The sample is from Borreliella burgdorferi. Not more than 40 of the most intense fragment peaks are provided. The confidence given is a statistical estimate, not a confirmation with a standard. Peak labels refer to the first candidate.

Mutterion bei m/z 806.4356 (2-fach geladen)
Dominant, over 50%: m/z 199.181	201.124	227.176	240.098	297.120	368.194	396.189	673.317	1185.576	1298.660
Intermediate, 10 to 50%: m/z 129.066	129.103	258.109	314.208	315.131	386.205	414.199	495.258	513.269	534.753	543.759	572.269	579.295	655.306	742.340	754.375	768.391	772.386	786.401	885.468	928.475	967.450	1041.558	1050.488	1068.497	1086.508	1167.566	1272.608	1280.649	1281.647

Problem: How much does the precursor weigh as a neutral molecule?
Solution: 1610.857 Da, from (m/z − 1.00728) × 2.

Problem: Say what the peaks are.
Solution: 240.098: b2 +[-18.0106]-EQ, 297.120: b3 +G, 396.189: b4 +V, 495.258: b5 +V, 967.450: b9, 1068.497: b10 +T, 534.753: b10^2+, 1167.566: b11 +V, 1280.649: b12 +I, 201.124: y2-H2O, 314.208: y3-H2O, 1050.488: b10-H2O, 368.194: a4, 1281.647: b12 13C

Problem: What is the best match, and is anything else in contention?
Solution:
1. [-18.0106]-EQGVVNDKDTVIIIS, very high, 99%

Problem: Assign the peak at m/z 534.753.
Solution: Peak at m/z 534.753, assigned b10^2+: the first 10 residues (EQGVVNDKDT), charge 2+.

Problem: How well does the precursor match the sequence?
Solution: By calculation the m/z is 806.4331, which means an error of +3.2 ppm.

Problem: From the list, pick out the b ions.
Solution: b2, b3, b4, b5, b9, b10, b11 and b12.